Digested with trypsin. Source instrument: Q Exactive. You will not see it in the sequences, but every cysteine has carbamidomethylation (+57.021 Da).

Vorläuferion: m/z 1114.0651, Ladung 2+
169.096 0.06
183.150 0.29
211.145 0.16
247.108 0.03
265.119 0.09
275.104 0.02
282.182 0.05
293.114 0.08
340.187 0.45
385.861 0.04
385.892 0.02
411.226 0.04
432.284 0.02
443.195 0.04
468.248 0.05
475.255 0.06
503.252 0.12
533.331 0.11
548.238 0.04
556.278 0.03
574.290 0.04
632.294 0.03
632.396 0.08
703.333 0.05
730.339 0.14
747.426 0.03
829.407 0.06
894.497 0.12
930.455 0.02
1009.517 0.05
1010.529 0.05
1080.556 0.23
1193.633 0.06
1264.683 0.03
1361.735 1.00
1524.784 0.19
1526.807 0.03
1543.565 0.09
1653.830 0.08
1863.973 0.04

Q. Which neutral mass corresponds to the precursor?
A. 2226.116 Da. Working: subtract the proton mass 1.00728 from the m/z, then multiply by 2.

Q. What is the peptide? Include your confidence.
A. EYAPIEYPAIADFDVTTALK (confidence 99%)

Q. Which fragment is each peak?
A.
y_4 432.284
y_5 533.331
y_6 632.396
y_7 747.426
y_8 894.497
y_9 1009.517
y_10 1080.556
y_11 1193.633
y_12 1264.683
y_13 1361.735
y_14 1524.784
y_15 1653.830
y_17 1863.973
b_2 293.114
b_5 574.290
b_6 703.333
b_2-H2O 275.104
b_4-H2O 443.195
b_5-H2O 556.278
a_2 265.119
AP internal 169.096
PI-CO internal 183.150
PI internal 211.145
API internal 282.182
PIE internal 340.187
APIE internal 411.226
PAIAD internal 468.248
PIEY internal 503.252
y_9 13C 1010.529

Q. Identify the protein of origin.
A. Uridine phosphorylase (udp, A0A0B7GXK4, Treponema phagedenis), residues 125 to 144.